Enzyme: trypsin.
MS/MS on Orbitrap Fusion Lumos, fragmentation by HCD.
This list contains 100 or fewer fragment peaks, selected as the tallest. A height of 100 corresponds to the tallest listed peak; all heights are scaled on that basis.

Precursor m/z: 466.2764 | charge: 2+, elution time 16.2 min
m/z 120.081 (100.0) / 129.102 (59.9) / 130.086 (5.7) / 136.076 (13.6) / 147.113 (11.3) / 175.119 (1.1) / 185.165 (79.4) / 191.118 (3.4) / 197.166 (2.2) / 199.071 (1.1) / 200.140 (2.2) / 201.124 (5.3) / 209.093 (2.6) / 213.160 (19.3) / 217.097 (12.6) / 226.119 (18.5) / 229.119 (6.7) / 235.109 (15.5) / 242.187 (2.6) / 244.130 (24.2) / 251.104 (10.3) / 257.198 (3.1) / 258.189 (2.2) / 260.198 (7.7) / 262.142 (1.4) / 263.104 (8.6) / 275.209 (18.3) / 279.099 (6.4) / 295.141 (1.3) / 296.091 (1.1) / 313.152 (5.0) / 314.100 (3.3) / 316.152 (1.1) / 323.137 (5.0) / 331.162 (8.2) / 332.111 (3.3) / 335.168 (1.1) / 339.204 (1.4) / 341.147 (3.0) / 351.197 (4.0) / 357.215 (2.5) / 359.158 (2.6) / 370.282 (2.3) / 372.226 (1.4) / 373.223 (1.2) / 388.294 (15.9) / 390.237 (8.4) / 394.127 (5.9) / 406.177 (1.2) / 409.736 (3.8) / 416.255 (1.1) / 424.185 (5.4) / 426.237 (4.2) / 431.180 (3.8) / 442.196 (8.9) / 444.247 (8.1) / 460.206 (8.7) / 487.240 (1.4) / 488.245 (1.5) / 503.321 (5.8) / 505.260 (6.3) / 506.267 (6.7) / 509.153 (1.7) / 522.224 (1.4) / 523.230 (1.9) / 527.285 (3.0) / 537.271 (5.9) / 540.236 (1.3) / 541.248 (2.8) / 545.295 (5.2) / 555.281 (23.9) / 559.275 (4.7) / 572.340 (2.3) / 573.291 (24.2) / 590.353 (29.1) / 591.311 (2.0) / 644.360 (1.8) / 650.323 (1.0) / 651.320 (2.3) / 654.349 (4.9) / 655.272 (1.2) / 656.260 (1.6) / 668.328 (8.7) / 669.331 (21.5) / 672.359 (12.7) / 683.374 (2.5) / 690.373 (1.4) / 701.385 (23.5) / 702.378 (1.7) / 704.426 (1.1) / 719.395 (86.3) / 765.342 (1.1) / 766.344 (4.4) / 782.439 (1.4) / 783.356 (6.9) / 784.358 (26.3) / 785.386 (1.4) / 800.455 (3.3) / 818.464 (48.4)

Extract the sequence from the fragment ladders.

The precursor, m/z 466.2764 with charge state 2+, has neutral mass 930.538 Da.

From a start of water plus a proton (19.018), the y ions read from the C-terminal end:
y1 147.113: +128.095 = K
y2 260.198: +113.085 = L/I
y3 388.294: +128.096 = K
y4 503.321: +115.027 = D
y5 590.353: +87.032 = S
y6 719.395: +129.042 = E
y7 818.464: +99.069 = V
Remainder from the last y ion to MH+: 113.08 = L/I

Beginning at a proton (1.007), read the b ions from the N-terminus:
b2 213.160: +212.153 = possibly L/I + V (order not shown)
b(n) 672.359: +459.199 = a gap, not read here
Last b ion to whole peptide (MH+, less water): 241.18 = possibly K + L/I (order not shown)

The match is the peptide IVESDKLK. Its calculated mass is 930.539 Da. The masses do not tell L from I, so that choice is not read from the ladders.

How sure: confident
Labelled peaks: y6 719.395, a2 185.165, y1-H2O 129.102, y7 818.464, y5 590.353, y6-H2O 701.385, b2 213.160, y3 388.294, b6 672.359, y1 147.113, int(ESDK) 460.206, int(SDK) 331.162, int(SDKL) 444.247, y2 260.198, y4 503.321, y1-NH3 130.086, int(SDK-H2O) 313.152, b6-H2O 654.349, y6-H2O++ 351.197, y7++ 409.736, int(VESD) 431.180, int(ESD-H2O) 314.100, int(ESD) 332.111, y7-H2O 800.455, y2-H2O 242.187, int(DKL) 357.215, y5-H2O 572.340, y3-H2O 370.282, a6 644.360, int(VES) 316.152